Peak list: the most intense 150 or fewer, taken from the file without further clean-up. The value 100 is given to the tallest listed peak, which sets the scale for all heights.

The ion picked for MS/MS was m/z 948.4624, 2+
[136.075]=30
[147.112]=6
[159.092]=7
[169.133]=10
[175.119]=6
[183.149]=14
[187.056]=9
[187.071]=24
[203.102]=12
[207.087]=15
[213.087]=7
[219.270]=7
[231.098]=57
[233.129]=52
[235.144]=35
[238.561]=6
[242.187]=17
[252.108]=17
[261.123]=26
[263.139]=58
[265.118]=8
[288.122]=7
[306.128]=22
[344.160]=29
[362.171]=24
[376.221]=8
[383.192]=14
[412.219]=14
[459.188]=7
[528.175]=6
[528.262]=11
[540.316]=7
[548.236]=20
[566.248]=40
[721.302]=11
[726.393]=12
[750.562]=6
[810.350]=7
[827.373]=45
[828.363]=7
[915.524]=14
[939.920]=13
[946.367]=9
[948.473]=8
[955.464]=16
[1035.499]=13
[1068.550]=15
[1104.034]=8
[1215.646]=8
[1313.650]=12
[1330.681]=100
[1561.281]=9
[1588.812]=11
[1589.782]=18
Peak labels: y3 = 306.128, y5 = 566.248, b2 = 263.139, b3 = 376.221, b8 = 915.524, b10 = 1215.646, b11 = 1330.681, y2-18 = 187.071, y3-18 = 288.122, y5-18 = 548.236, b11-17 = 1313.650, a2 = 235.144, internal PYT-18 = 344.160, internal PYT = 362.171, internal PNSL = 412.219, Y immonium = 136.075, W immonium = 159.092
Leading candidate: VYLKPNSLWNDPYTEG (90%)
Formula: C88H126N20O27
Calculated mass: 1894.9101 Da
Precursor error: +0.1 ppm
Intensity explained: 46%
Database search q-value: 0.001
Source protein: Hypothetical lipoprotein (Fjoh_3915, A5FCZ6)
Protein positions: 359-374
Species: Flavobacterium johnsoniae
Precursor neutral mass: 1894.910 Da
Order not shown by the fragments: V1-Y2, K4-L8, W9-N10, P12-Y13, T14-G16

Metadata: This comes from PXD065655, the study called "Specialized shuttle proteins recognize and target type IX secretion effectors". The sample was prepared from Flavobacterium johnsoniae. Recorded for this sample: strain: CJ1827 (streptomycin-resistant derivative of ATCC 17061); material: cell lysate; medium: Casitone Yeast Extract (CYE); extract: anti-GFP co-immunoprecipitation after DSSO cross-linking. The digesting enzyme was trypsin. Mass spectrometer used: Q Exactive Plus. Charge deconvolution was applied to those fragments whose charge was readable.